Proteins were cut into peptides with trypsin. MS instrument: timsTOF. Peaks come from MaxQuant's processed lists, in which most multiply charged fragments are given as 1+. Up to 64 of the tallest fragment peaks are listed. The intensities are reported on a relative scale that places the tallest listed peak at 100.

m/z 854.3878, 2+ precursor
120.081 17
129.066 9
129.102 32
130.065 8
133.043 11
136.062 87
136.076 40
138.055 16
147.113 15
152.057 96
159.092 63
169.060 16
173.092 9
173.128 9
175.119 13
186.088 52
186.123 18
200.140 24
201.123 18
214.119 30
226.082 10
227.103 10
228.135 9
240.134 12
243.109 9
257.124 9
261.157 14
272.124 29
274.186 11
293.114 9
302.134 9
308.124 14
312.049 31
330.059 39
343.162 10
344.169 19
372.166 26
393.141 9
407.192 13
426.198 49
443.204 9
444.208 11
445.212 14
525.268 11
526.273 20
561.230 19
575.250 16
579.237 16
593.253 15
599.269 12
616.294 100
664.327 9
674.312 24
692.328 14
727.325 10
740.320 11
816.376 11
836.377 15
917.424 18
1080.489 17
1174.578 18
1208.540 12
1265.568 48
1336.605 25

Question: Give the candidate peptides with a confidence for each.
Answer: GQWAGGAYTAEPEENK
Conf.: confident, 99%

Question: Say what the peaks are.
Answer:
m/z 616.29: y5
m/z 159.09: imm(W)
m/z 186.09: b2
m/z 1265.57: y12
m/z 136.08: imm(Y)
m/z 129.10: y1-H2O
m/z 372.17: b3
m/z 1336.61: y13
m/z 344.17: a3
m/z 917.42: y8
m/z 1080.49: y9
m/z 169.06: b2-NH3
m/z 147.11: y1
m/z 261.16: y2
m/z 407.19: AYTA internal
m/z 599.27: y5-NH3
m/z 1208.54: y11
m/z 816.38: y7
m/z 727.33: y6-H2O
m/z 443.20: b4
m/z 302.13: TAE internal
m/z 257.12: AGGA internal